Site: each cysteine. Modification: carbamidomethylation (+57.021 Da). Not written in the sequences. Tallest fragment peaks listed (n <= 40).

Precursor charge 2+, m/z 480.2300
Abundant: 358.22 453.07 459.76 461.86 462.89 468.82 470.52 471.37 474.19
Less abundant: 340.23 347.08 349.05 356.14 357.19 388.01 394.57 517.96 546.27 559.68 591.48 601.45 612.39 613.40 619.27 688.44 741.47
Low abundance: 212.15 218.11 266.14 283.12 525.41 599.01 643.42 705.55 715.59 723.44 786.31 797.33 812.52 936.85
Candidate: M(ox)AAAAGGAASR(+10)
ID confidence: tentative, 45%
Other candidates: CGESGHLAK with an M+1 precursor, doubtful, 10%; other, tentative, 45%
The evidence is split between these peptides.
Ions assigned, taking the likeliest candidate: 546.27 -> b7, 688.44 -> b9, 723.44 -> y9-H2O, 741.47 -> y9, 812.52 -> y10

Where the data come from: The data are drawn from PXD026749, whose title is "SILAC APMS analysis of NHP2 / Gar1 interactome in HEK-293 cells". Sample source (organism): Homo sapiens. Sample conditions: strain: HEK293 Flp-In T-REx; material: GFP-Trap immunoprecipitate from whole-cell extract; treatment: doxycycline induction of GFP-tagged bait; time: 3 h induction; extract: SDS-PAGE gel slices, in-gel trypsin digest; mixed silac conditions: parental control cells (light), GFP-NHP2 (medium), GFP-GAR1 (heavy). The peptides come from proteins digested with trypsin. Tandem mass spectra were obtained on LTQ Orbitrap Elite. Fragments were measured at unit resolution, so match them within 0.5 m/z.